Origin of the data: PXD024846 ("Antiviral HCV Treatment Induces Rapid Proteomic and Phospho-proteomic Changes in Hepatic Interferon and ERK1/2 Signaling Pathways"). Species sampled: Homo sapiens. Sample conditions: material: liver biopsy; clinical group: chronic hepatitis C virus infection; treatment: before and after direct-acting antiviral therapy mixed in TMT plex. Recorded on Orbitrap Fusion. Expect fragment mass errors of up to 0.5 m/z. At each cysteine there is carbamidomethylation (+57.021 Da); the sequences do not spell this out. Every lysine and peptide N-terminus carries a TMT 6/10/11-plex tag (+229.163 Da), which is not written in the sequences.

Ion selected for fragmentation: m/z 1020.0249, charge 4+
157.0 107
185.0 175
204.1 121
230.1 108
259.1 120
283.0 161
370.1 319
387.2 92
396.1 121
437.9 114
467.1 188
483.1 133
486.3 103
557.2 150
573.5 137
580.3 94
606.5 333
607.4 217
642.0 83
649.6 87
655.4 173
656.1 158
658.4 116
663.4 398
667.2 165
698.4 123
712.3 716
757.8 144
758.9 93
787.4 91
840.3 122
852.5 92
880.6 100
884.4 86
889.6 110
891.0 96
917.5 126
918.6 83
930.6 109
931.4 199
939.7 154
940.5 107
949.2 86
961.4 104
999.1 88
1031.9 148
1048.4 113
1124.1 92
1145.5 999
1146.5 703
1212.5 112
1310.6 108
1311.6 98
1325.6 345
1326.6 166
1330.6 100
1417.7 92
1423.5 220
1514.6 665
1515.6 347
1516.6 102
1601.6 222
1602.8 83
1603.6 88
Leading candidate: AKS(+79.97)QEEVLPSSTTPSPGGALSPSGQPSSSATEVVLR [99%]
Intensity explained: 56%
Cleavages seen: 12 of 35
Source protein: Bridging integrator 2 (BIN2, Q9UBW5)
Location: 355-390
Species: Homo sapiens
Measured neutral mass: 4076.070 Da
Order not fixed by the main ion series: A1-K2, S3-V7, P9-S15, P16-L20, P22-Q25, A30-E32, V34-R36
What each peak is:
157.0 107 y1-H2O+
185.0 175 unassigned
204.1 121 unassigned
230.1 108 unassigned
259.1 120 unassigned
283.0 161 unassigned
370.1 319 y3-NH3+
387.2 92 y3+
396.1 121 unassigned
437.9 114 unassigned
467.1 188 unassigned
483.1 133 unassigned
486.3 103 y4+
557.2 150 b6-H3PO4++
573.5 137 y11++
580.3 94 unassigned
606.5 333 b6++ or b7-H3PO4++
607.4 217 unassigned
642.0 83 unassigned
649.6 87 unassigned
655.4 173 unassigned
656.1 158 unassigned
658.4 116 b2+
663.4 398 b8-H3PO4++
667.2 165 unassigned
698.4 123 unassigned
712.3 716 b8++ or b9-H3PO4++
757.8 144 y15++
758.9 93 unassigned
787.4 91 y7+
840.3 122 unassigned
852.5 92 unassigned
880.6 100 unassigned
884.4 86 y18-H2O++
889.6 110 unassigned
891.0 96 unassigned
917.5 126 unassigned
918.6 83 unassigned
930.6 109 unassigned
931.4 199 unassigned
939.7 154 unassigned
940.5 107 unassigned
949.2 86 unassigned
961.4 104 y9+
999.1 88 y21++
1031.9 148 unassigned
1048.4 113 y10+
1124.1 92 unassigned
1145.5 999 y11+
1146.5 703 unassigned
1212.5 112 b7-H3PO4+
1310.6 108 b7+
1311.6 98 b7+ isotope
1325.6 345 b8-H3PO4+ or b23-H3PO4++
1326.6 166 unassigned
1330.6 100 y13+ or b22++
1417.7 92 y14+ or b25-H3PO4++
1423.5 220 b8+
1514.6 665 y15+
1515.6 347 y15+ isotope
1516.6 102 unassigned
1601.6 222 y16+
1602.8 83 y16+ isotope
1603.6 88 unassigned